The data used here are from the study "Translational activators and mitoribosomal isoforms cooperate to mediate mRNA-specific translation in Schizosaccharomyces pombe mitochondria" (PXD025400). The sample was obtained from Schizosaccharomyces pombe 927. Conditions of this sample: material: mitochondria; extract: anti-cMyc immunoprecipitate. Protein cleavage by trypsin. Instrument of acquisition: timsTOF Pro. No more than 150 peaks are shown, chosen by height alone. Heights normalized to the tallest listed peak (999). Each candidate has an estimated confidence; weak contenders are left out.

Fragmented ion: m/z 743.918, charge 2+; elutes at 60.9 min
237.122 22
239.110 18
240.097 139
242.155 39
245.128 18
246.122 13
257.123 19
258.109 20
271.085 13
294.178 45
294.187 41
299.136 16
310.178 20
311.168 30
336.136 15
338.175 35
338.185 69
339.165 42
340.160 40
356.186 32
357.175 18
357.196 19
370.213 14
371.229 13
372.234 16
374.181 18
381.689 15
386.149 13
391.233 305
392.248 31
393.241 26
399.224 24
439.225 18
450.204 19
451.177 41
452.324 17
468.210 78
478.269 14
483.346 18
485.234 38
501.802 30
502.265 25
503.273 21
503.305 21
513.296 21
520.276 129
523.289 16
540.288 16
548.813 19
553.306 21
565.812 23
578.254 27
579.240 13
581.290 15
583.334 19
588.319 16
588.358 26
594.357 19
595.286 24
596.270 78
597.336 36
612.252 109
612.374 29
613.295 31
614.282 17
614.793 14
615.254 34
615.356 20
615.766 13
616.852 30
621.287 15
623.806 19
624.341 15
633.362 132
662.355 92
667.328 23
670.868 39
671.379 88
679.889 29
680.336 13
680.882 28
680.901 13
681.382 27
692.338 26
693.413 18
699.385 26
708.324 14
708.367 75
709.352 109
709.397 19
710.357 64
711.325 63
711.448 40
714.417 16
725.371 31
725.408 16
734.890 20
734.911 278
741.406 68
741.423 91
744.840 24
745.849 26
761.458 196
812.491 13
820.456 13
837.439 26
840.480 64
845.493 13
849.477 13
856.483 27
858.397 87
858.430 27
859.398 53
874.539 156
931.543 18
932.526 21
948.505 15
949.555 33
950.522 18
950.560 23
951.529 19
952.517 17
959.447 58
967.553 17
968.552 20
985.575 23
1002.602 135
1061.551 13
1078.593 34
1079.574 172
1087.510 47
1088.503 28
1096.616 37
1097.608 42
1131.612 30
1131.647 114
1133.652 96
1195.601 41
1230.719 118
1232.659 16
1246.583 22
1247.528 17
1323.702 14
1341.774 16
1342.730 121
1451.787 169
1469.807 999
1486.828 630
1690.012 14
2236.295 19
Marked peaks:
294.178  y2
391.233  y3
520.276  y4
633.362  y5
761.458  y6
874.539  y7
1002.602  y8
501.802  y8^2+
1131.647  y9
1230.719  y10
679.889  y11^2+
257.123  b2
356.186  b3
485.234  b4
613.295  b5
967.553  b8
1096.616  b9
548.813  b9^2+
597.336  b10^2+
670.868  b11^2+
502.265  y4-H2O
615.356  y5-H2O
372.234  y6-H2O^2+
985.575  y8-NH3
671.379  y11-NH3^2+
239.110  b2-H2O
240.097  b2-NH3
338.185  b3-H2O
339.165  b3-NH3
468.210  b4-NH3
595.286  b5-H2O
596.270  b5-NH3
708.367  b6-H2O
709.352  b6-NH3
837.439  b7-NH3
949.555  b8-H2O
950.522  b8-NH3
1078.593  b9-H2O
1079.574  b9-NH3
540.288  b9-NH3^2+
588.319  b10-H2O^2+
1323.702  b11-NH3
662.355  b11-NH3^2+
734.911  parent-H2O^2+
1486.828  parent
245.128  int. PF
258.109  int. EQ
357.175  int. QVE
371.229  int. KLE
710.357  b6-NH3 iso1
950.560  b8-H2O iso1
951.529  b8-NH3 iso1
968.552  b8 iso1
Assignment: QQVEQLKLEPFK
Probability: 99%
Close rivals: none close
Formula: C68H111N17O20
Calculated monoisotopic mass: 1485.8191 Da
Matched intensity: 51%
Bonds covered: 11 of 11
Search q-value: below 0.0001
Organism: Schizosaccharomyces pombe
Neutral mass: 1485.821 Da